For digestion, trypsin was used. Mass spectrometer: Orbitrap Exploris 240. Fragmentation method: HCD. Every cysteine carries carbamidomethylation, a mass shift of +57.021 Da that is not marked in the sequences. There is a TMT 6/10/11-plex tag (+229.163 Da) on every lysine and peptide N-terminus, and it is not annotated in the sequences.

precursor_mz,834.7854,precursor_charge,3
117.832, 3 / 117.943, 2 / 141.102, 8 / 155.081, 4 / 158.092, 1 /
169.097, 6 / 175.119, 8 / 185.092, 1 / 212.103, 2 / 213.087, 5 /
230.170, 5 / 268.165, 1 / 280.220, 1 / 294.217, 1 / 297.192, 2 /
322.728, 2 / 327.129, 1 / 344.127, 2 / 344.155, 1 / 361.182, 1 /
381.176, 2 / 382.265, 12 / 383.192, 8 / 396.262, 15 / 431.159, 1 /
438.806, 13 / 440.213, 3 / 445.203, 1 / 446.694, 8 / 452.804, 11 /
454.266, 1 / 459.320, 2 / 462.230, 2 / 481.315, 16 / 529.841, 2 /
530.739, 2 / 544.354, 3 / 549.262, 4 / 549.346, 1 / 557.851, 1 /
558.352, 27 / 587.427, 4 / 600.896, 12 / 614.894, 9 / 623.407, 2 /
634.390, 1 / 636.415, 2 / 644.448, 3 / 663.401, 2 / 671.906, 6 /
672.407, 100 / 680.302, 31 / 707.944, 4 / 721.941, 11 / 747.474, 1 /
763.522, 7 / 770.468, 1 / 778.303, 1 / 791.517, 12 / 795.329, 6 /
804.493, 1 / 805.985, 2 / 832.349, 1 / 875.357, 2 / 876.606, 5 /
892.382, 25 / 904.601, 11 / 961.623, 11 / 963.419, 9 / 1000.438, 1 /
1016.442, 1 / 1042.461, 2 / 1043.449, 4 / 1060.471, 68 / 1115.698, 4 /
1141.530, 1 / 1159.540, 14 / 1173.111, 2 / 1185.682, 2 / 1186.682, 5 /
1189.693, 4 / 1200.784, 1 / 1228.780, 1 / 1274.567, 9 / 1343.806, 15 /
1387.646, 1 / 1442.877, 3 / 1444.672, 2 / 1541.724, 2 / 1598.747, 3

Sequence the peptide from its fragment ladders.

The precursor m/z of 834.7854 at charge 3+ translates to a neutral mass of 2501.334 Da.

Beginning at water plus a proton (19.018), read the y ions from the C-terminus:
y1 175.119: +156.101 = R
y 361.182: +186.063 = possibly W, or A + D, or E + G
y 462.230: +101.048 = T
y 549.262: +87.032 = S
y 680.302: +131.040 = M
y 795.329: +115.027 = D
y 892.382: +97.053 = P
y 963.419: +71.037 = A
y 1060.471: +97.052 = P
y 1159.540: +99.069 = V
y 1274.567: +115.027 = D
y 1387.646: +113.079 = L/I
y 1444.672: +57.026 = G
y 1541.724: +97.052 = P
y 1598.747: +57.023 = G
From the last y ion to the whole peptide (MH+): 903.59 = an unassigned stretch

b series (read from the N-terminus; start 1.007, a proton):
b1 587.427: +586.420 = K(+229.16) with the terminal +229.16
b2 644.448: +57.021 = G
b3 791.517: +147.069 = F
b4 904.601: +113.084 = L/I
b5 961.623: +57.022 = G
b7 1115.698: +154.075 = possibly G + P
b8 1228.780: +113.082 = L/I
b9 1343.806: +115.026 = D
b10 1442.877: +99.071 = V

Together the steps give KGFLGPGLDVPAPDMST<gap 186.063>R, with each open stretch written as its mass. Any L could be I.

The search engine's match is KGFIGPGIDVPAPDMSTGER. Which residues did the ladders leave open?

The gap of 186.063 is GE, calculated 186.064.
The peptide's calculated mass is 2501.335 Da.

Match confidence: 99%
Assigned peaks: {"b9++": 672.407, "y10+": 1060.471, "y6+": 680.302, "b7++": 558.352, "y8+": 892.382, "b5++": 481.315, "b9+": 1343.806, "b3++": 396.262, "y11+": 1159.540, "b3+": 791.517, "b4++": 452.804, "b10++": 721.941, "b5+": 961.623, "b4+": 904.601, "y9+": 963.419, "b8++": 614.894, "y12+": 1274.567, "y1+": 175.119, "y8++": 446.694, "internal-PGID": 383.192, "internal-PA-CO": 141.102, "a3+": 763.522, "y7+": 795.329, "internal-PA": 169.097, "a4+": 876.606, "internal-PD": 213.087, "intact tag": 230.170, "b1+": 587.427, "y5+": 549.262, "b7+": 1115.698, "internal-GP": 155.081, "y10-NH3+": 1043.449, "y16+": 1598.747, "b2+": 644.448, "b10+": 1442.877, "y4+": 462.230, "b2++": 322.728, "b6++": 529.841, "y8-NH3+": 875.357, "y15+": 1541.724, "y10-H2O+": 1042.461, "internal-PAPD": 381.176, "y14+": 1444.672, "internal-PDM": 344.127, "internal-GPG": 212.103, "b9-H2O++": 663.401, "y10++": 530.739, "b12++": 805.985, "internal-IGP": 268.165, "y3+": 361.182, "b11++": 770.468, "b8+": 1228.780, "y3-NH3+": 344.155, "a8+": 1200.784, "internal-PDMS": 431.159, "y1-NH3+": 158.092, "internal-PD-CO": 185.092, "b7-H2O++": 549.346, "y13+": 1387.646, "y4-NH3+": 445.203, "y7-NH3+": 778.303, "y11-H2O+": 1141.530, "b1++": 294.217}